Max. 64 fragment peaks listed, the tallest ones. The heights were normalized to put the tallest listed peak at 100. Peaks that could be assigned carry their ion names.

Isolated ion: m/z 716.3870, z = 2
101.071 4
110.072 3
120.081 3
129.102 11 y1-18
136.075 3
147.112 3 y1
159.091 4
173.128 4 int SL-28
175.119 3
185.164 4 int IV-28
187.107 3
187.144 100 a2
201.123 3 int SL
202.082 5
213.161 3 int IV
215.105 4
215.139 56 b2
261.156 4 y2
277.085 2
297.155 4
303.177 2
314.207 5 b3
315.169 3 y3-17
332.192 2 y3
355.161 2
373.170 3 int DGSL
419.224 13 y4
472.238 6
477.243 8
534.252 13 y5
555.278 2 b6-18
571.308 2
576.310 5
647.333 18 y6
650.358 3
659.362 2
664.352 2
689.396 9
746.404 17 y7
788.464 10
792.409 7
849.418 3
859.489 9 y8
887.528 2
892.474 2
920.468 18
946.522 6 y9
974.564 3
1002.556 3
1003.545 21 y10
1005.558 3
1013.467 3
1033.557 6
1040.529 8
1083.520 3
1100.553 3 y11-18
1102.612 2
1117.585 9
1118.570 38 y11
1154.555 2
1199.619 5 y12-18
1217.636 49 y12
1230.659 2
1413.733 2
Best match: TIVDGSLVIDSANK (confident)
Molecular formula: C61H106N16O23
Theoretical neutral mass: 1430.7617 Da
Matched intensity: 70%
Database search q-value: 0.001
Order taken from the database: T1-I2

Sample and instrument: Organism of origin: Arabidopsis thaliana. The sample: strain: Col-0; material: root; treatment: biotin 150 µM, 1 h; extract: streptavidin pull-down of biotinylated proteins. The protein sample was treated with trypsin for digestion. The instrument used was Q Exactive HF. The peak lists were processed by MaxQuant, which moves fragments of known charge to their 1+ m/z.